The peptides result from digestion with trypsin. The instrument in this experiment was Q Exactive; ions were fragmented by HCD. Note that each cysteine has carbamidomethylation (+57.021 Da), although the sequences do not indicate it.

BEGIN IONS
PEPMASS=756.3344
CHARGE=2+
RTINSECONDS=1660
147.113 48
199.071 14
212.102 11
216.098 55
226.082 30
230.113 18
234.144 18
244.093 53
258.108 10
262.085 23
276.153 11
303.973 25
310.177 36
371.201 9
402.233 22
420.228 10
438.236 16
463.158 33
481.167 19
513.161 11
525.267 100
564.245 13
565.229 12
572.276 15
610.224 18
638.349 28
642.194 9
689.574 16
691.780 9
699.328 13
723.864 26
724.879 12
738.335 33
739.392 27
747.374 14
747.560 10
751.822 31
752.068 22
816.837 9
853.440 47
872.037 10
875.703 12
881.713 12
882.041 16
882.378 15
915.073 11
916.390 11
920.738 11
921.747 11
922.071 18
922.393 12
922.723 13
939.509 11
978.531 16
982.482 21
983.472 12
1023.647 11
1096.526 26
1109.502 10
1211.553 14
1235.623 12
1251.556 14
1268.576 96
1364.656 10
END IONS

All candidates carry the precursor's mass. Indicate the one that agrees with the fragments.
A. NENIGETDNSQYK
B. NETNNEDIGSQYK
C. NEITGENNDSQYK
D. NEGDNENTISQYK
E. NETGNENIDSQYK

Option: D; peptide: NEGDNENTISQYK. Counting the matched b and y ions gives 6 for A, 6 for B, 6 for C, 12 for D and 6 for E.

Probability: 0.99
Fragment ions: 525.267 [y(4)], 1268.576 [y(11)], 216.098 [a(2)], 244.093 [b(2)], 147.113 [y(1)], 853.440 [y(7)], 310.177 [y(2)], 226.082 [b(2)-H2O], 638.349 [y(5)], 739.392 [y(6)], 1096.526 [y(9)], 982.482 [y(8)], 438.236 [y(3)], 1211.553 [y(10)], 1251.556 [y(11)-NH3], 513.161 [b(5)-NH3], 642.194 [b(6)-NH3]